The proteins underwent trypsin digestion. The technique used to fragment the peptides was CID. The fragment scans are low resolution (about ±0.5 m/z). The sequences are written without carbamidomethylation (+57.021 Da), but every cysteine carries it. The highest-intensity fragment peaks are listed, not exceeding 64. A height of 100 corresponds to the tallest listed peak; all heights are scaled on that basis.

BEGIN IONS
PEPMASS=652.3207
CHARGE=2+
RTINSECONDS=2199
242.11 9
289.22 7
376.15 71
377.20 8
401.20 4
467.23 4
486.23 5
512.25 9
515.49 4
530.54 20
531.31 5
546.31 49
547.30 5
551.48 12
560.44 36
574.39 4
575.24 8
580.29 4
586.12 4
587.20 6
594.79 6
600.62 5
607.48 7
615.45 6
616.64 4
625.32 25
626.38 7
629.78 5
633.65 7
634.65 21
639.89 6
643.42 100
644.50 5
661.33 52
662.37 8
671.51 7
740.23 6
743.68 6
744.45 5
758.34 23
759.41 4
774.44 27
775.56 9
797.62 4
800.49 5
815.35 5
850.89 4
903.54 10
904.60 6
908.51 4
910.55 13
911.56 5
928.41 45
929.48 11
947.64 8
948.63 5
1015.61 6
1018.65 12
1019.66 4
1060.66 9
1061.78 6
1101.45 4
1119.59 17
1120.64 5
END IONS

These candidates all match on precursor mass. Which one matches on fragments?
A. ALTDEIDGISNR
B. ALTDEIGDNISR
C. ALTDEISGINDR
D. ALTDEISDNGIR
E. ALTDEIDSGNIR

Option A: ALTDEIDGISNR. Matches among the b and y ions: 17 for A, 12 for B, 11 for C, 11 for D and 12 for E.

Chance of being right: 90%
Marked peaks: {"376.15": "y3", "661.33": "y6", "546.31": "y5", "928.41": "b9", "560.44": "y10(2+)", "774.44": "y7", "625.32": "b6-H2O", "758.34": "b7", "530.54": "b5", "1119.59": "y10", "910.55": "b9-H2O", "551.48": "y10-H2O(2+)", "1018.65": "y9", "929.48": "b9 13C", "903.54": "y8", "775.56": "y7 13C", "512.25": "b5-H2O", "377.20": "y3 13C", "662.37": "y6 13C", "289.22": "y2", "626.38": "b6-H2O 13C", "904.60": "y8 13C", "740.23": "b7-H2O", "1015.61": "b10", "911.56": "b9-H2O 13C", "547.30": "y5 13C", "1120.64": "y10 13C", "815.35": "b8", "1019.66": "y9 13C", "759.41": "b7 13C", "401.20": "b4"}